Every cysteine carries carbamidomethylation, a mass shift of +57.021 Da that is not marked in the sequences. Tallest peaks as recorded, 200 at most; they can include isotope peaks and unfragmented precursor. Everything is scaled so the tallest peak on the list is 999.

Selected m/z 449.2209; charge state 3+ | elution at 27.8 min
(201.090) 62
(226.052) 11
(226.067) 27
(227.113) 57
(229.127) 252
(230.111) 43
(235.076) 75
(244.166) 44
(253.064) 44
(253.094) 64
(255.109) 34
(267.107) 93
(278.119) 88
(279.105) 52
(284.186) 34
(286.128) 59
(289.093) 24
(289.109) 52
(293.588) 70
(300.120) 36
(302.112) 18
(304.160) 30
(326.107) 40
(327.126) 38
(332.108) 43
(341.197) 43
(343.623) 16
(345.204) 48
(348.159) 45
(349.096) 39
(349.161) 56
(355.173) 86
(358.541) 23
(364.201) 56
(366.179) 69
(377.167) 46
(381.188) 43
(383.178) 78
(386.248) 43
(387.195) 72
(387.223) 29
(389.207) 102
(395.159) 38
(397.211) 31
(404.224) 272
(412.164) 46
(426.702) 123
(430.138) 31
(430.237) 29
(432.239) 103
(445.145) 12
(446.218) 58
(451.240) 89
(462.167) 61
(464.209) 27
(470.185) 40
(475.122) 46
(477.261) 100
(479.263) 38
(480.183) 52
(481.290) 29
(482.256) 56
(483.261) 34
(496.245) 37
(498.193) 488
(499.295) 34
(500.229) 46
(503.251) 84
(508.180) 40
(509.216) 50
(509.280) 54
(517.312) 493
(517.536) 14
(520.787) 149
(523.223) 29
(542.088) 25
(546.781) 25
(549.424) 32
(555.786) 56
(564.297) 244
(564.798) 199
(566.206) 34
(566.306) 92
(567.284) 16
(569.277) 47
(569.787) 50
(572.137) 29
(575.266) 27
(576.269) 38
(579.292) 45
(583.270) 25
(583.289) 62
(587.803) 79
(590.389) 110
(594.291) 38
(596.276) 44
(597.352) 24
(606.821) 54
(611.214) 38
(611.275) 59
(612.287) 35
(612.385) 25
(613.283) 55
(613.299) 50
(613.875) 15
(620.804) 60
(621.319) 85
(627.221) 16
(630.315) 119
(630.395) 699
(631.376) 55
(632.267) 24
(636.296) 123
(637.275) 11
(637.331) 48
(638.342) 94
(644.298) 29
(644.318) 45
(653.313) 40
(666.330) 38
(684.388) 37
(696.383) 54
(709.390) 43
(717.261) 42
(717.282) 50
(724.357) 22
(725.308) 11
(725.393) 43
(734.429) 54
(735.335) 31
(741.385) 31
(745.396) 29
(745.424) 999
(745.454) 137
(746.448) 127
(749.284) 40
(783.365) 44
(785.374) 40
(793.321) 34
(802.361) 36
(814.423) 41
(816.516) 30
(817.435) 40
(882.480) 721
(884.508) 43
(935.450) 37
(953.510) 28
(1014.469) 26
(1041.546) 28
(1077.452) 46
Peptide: SMSSAHDLLSAAR
How sure: 0.99
Runners-up: none in contention
Modified residues: none; Calculated mass: 1344.6456 Da; Precursor mass error: -3.5 ppm; Share of listed intensity explained: 42%; Observed mass: 1344.641 Da; Order taken from the database: S1-M2, S10-R13
Fragment annotation: 745.424 [y7]; 882.480 [y8]; 630.395 [y6]; 517.312 [y5]; 404.224 [y4]; 229.127 [y2-NH3]; 564.297 [y11++]; 564.798 [y11++ iso1]; 520.787 [y10++]; 477.261 [y9++]; 278.119 [a3]; 387.195 [y4-NH3]; 366.179 [int(HDL)]; 253.094 [int(HD)]; 620.804 [y12-H2O++]; 555.786 [y11-NH3++]; 479.263 [int(HDLL)]; 499.295 [y5-H2O]; 953.510 [y9]; 612.385 [y6-H2O]

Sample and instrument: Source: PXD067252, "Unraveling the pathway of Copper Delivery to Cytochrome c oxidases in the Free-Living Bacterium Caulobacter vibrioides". Biological source: Caulobacter vibrioides NA1000. Sample conditions: strain: NA1000; material: whole cells. Peptides were produced with trypsin as the protease. Instrument used: timsTOF Pro.